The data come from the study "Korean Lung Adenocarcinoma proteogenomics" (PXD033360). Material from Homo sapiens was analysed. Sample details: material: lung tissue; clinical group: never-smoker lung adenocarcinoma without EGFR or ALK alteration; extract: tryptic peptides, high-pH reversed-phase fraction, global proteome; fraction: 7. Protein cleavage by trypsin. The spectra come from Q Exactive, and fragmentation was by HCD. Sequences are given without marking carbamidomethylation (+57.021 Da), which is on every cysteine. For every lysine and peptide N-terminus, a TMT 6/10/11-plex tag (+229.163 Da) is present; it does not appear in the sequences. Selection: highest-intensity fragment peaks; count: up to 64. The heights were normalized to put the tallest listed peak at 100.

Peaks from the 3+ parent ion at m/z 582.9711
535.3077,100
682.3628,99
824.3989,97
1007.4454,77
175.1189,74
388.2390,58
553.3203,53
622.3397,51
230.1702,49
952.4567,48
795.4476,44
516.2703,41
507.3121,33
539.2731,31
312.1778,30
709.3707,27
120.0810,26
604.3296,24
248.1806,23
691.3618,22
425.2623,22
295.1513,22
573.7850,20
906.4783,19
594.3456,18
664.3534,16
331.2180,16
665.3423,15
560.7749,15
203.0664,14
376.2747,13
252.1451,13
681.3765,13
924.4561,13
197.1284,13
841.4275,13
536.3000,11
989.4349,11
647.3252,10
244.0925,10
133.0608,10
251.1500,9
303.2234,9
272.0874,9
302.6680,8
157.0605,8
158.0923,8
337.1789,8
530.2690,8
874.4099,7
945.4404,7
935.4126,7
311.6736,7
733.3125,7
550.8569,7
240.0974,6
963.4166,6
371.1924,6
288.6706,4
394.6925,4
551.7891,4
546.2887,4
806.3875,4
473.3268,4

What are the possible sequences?
TGFSSDQIEQLHR
Probability correct: 99%

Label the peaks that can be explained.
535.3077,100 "b3"
682.3628,99 "y5"
824.3989,97 "b6"
1007.4454,77 "unknown"
175.1189,74 "y1"
388.2390,58 "b2"
553.3203,53 "y4"
622.3397,51 "b4"
230.1702,49 "cleaved tag"
952.4567,48 "b7"
795.4476,44 "y6"
516.2703,41 "unknown"
507.3121,33 "a3"
539.2731,31 "unknown"
312.1778,30 "y2"
709.3707,27 "b5"
120.0810,26 "immonium F"
604.3296,24 "b4-H2O"
248.1806,23 "unknown"
691.3618,22 "b5-H2O"
425.2623,22 "y3"
295.1513,22 "y2-NH3"
573.7850,20 "unknown"
906.4783,19 "y7-NH3"
594.3456,18 "a4"
664.3534,16 "y5-H2O"
331.2180,16 "b1"
665.3423,15 "y5-NH3"
560.7749,15 "unknown"
203.0664,14 "int(SD)"
376.2747,13 "unknown"
252.1451,13 "unknown"
681.3765,13 "a5"
924.4561,13 "a7"
197.1284,13 "unknown"
841.4275,13 "unknown"
536.3000,11 "unknown"
989.4349,11 "unknown"
647.3252,10 "unknown"
244.0925,10 "int(DQ)"
133.0608,10 "unknown"
251.1500,9 "int(LH)"
303.2234,9 "a1"
272.0874,9 "unknown"
302.6680,8 "unknown"
157.0605,8 "unknown"
158.0923,8 "y1-NH3"
337.1789,8 "unknown"
530.2690,8 "unknown"
874.4099,7 "unknown"
945.4404,7 "unknown"
935.4126,7 "unknown"
311.6736,7 "unknown"
733.3125,7 "unknown"
550.8569,7 "unknown"
240.0974,6 "unknown"
963.4166,6 "unknown"
371.1924,6 "int(QIE)"
288.6706,4 "unknown"
394.6925,4 "unknown"
551.7891,4 "unknown"
546.2887,4 "unknown"
806.3875,4 "b6-H2O"
473.3268,4 "unknown"

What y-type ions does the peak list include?
y1, y2, y3, y4, y5 and y6.

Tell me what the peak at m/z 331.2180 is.
For m/z 331.2180, the assignment is b1: the first residue (T), charge 1+.